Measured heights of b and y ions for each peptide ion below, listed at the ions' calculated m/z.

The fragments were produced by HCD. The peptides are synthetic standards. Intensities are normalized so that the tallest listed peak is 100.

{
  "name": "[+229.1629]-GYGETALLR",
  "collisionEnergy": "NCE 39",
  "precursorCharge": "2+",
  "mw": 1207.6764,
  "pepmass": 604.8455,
  "productMz": [175.119, 287.192, 288.203, 401.287, 450.255, 472.324, 507.276, 573.372, 636.319, 702.414, 737.367, 759.436, 808.404, 921.488, 922.499, 1034.572],
  "int": [100, 19, 9, 5, 10, 7, 9, 25, 31, 3, 35, 10, 72, 35, 21, 13],
  "assignment": ["y1", "b1", "y2", "y3", "b2", "y4", "b3", "y5", "b4", "y6", "b5", "y7", "b6", "b7", "y8", "b8"]
}

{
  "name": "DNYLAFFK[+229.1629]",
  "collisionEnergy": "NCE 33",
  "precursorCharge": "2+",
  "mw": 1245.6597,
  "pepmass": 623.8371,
  "productMz": [230.077, 376.276, 393.140, 506.225, 523.344, 577.262, 670.413, 741.450, 854.534, 1017.597],
  "int": [100, 41, 60, 9, 63, 5, 69, 71, 17, 2],
  "assignment": ["b2", "y1", "b3", "b4", "y2", "b5", "y3", "y4", "y5", "y6"]
}

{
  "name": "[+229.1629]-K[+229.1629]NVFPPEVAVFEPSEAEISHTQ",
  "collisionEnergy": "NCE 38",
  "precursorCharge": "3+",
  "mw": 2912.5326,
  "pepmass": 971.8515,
  "productMz": [147.076, 248.124, 294.218, 351.239, 385.183, 400.773, 472.215, 474.308, 522.834, 549.757, 571.360, 585.299, 587.428, 635.882, 685.416, 701.471, 714.342, 720.934, 770.469, 785.379, 800.539, 844.003, 908.524, 914.421, 947.608, 1001.453, 1044.661, 1098.506, 1227.549, 1270.756, 1369.824, 1374.617, 1440.861, 1473.686, 1539.930, 1544.723],
  "int": [7, 8, 1, 14, 27, 47, 21, 100, 34, 3, 1, 9, 11, 93, 65, 18, 9, 97, 23, 7, 36, 3, 5, 2, 77, 3, 2, 17, 2, 6, 4, 4, 4, 2, 2, 1],
  "assignment": ["y1", "y2", "b1++", "b2++", "y3", "b3++", "y4", "b4++", "b5++", "y10++", "b6++", "y5", "b1", "b7++", "b8++", "b2", "y6", "b9++", "b10++", "y7", "b3", "b11++", "b12++", "y8", "b4", "y9", "b5", "y10", "y11", "b7", "b8", "y12", "b9", "y13", "b10", "y14"]
}

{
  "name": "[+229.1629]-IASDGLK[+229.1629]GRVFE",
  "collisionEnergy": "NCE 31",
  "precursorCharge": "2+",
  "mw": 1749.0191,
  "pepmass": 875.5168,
  "productMz": [343.254, 414.291, 501.323, 567.845, 607.320, 616.350, 625.359, 668.875, 673.372, 678.922, 704.393, 728.456, 786.456, 801.990, 964.578, 1134.683, 1143.714, 1249.710, 1336.742, 1407.779],
  "int": [36, 17, 7, 100, 8, 87, 4, 4, 4, 18, 7, 15, 7, 31, 5, 54, 4, 4, 6, 12],
  "assignment": ["b1", "b2", "b3", "y8++", "y5", "b4", "y9++", "y10++", "b5", "b9++", "y11++", "b10++", "b6", "b11++", "y6", "y8", "b7", "y9", "y10", "y11"]
}

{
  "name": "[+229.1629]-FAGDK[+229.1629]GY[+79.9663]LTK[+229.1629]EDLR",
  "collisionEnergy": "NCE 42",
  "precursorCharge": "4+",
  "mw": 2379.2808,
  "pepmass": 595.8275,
  "productMz": [175.119, 288.203, 377.239, 403.230, 448.276, 489.295, 505.297, 517.805, 587.662, 620.324, 639.320, 660.027, 698.369, 736.064],
  "int": [23, 100, 7, 3, 3, 2, 2, 5, 2, 9, 2, 1, 9, 2],
  "assignment": ["y1", "y2", "b1", "y3", "b2", "b5++", "b3", "b6++", "y10+++", "b4", "b7++", "b11+++", "b12+++", "b13+++"]
}